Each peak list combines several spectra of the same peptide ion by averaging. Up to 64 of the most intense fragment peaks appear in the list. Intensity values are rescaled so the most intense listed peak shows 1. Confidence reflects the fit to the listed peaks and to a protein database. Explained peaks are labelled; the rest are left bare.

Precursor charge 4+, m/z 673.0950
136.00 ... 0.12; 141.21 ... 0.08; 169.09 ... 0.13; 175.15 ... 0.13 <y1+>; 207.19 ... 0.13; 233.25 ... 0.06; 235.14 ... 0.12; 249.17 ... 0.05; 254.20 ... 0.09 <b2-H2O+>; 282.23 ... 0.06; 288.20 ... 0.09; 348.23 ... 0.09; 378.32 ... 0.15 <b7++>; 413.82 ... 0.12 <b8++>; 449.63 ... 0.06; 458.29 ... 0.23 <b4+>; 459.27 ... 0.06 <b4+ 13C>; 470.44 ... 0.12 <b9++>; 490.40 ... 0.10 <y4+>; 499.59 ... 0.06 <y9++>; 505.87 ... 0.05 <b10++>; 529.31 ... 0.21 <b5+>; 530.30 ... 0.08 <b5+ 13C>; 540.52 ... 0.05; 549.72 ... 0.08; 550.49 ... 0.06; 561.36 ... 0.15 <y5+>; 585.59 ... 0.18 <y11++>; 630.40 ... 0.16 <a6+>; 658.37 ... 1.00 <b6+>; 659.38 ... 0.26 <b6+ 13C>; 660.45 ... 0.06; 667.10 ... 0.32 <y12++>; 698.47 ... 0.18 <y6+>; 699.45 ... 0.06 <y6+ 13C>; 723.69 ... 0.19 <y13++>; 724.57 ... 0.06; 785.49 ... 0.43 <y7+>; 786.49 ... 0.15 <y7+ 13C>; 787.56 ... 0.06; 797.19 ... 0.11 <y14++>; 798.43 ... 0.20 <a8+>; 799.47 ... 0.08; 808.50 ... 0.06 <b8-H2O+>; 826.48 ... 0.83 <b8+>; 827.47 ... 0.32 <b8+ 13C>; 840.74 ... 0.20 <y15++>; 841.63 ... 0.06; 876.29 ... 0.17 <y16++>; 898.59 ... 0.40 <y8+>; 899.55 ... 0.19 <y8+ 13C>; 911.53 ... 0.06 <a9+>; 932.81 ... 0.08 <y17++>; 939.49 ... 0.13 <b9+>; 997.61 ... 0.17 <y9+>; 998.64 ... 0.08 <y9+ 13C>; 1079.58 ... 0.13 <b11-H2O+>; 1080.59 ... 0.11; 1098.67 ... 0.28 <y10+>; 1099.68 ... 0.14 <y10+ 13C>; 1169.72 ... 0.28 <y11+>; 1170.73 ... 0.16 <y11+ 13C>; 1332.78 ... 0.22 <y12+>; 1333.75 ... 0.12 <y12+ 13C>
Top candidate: RDADAEPALASFLYATVLSHASLDR
Assignment confidence: 99%
Elemental formula: C118H185N33O39
Share of listed intensity explained: 85%
Cleavages seen: 19 of 24
Order taken from the database: R1-D4, S22-D24

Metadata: Organism of origin: Zea mays. The experiment used HCD for fragmentation. MS2 resolution: low (0.5 m/z tolerance).